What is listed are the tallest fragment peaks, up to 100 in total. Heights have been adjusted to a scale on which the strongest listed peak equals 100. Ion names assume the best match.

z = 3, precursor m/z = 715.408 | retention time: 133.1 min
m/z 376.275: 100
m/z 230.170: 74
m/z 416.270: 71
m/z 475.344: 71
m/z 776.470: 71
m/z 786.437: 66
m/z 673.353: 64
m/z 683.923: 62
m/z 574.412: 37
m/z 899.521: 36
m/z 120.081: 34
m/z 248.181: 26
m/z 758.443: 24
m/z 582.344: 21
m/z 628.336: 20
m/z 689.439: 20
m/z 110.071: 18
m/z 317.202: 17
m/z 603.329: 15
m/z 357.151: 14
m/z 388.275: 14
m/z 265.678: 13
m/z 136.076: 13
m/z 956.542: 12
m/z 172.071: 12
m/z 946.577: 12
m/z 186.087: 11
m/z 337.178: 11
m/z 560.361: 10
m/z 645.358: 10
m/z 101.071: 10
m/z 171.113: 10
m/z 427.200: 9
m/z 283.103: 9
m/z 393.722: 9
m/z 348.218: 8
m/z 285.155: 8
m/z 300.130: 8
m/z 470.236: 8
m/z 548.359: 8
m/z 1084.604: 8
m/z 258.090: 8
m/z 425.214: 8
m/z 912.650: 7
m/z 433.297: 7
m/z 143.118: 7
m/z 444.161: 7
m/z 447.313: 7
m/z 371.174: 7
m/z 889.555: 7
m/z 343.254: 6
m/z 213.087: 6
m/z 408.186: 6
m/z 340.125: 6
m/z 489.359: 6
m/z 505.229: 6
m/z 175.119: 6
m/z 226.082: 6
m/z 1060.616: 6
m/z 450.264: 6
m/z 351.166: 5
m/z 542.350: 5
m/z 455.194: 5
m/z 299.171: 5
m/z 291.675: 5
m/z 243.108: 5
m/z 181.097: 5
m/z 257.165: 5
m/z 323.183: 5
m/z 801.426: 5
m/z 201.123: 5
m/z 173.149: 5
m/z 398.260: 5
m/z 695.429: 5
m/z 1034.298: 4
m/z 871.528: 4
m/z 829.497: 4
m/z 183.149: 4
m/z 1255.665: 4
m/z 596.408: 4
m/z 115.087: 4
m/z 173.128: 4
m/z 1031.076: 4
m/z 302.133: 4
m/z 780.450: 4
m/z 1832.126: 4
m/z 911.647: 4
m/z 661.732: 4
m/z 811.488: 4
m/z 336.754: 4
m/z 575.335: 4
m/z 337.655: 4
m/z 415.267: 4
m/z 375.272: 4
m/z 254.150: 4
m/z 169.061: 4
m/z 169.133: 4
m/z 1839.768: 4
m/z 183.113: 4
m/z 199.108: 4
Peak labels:
376.275 y(1)
475.344 y(2)
574.412 y(3)
689.439 y(4)
776.470 y(5)
889.555 y(6)
946.577 y(7)
1060.616 y(8)
317.202 b(1)
416.270 b(2)
673.353 b(4)
786.437 b(5)
899.521 b(6)
956.542 b(7)
1084.604 b(8)
1255.665 b(10)
398.260 b(2)-H2O
388.275 a(2)
645.358 a(4)
758.443 a(5)
871.528 a(6)
143.118 int(LG-CO)
171.113 int(LG)
172.071 int(NG)
173.128 int(IS-CO)
183.113 int(IS-H2O)
186.087 int(GQ)
201.123 int(IS)
243.108 int(QN)
258.090 int(PC(+57.02))
285.155 int(NGI)
299.171 int(LGQ)
300.130 int(GQN)
302.133 int(SDV)
357.151 int(GQNG)
371.174 int(PC(+57.02)I)
101.071 Q immonium
230.170 whole tag
Proposed sequence: (+229.16)-SVPC(+57.02)ILGQNGISDVVK(+229.16)
How sure: confident
Mods: a TMT 6/10/11-plex tag on the N-terminus, carbamidomethylation on C4 and a TMT 6/10/11-plex tag on K16; Theoretical neutral mass: 2143.2077 Da; Intensity explained: 62%; Source protein: L-lactate dehydrogenase A chain (Ldha, P06151); Neutral mass: 2143.202 Da; Specificity: one end was not made by the enzyme; Order not fixed by the main ion series: P3-C4

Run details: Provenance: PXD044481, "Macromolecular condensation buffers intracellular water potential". The sample is from Mus musculus. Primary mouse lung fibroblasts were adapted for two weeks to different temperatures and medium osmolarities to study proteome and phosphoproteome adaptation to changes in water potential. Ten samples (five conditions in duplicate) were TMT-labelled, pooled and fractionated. The sample: material: primary lung fibroblasts; tmt channels: control, hypoosmotic, hyperosmotic, low temperature, high temperature (duplicates) mixed in one run. Digestion of the proteins employed trypsin. Peptides were fragmented with HCD and the spectra were recorded on Q Exactive.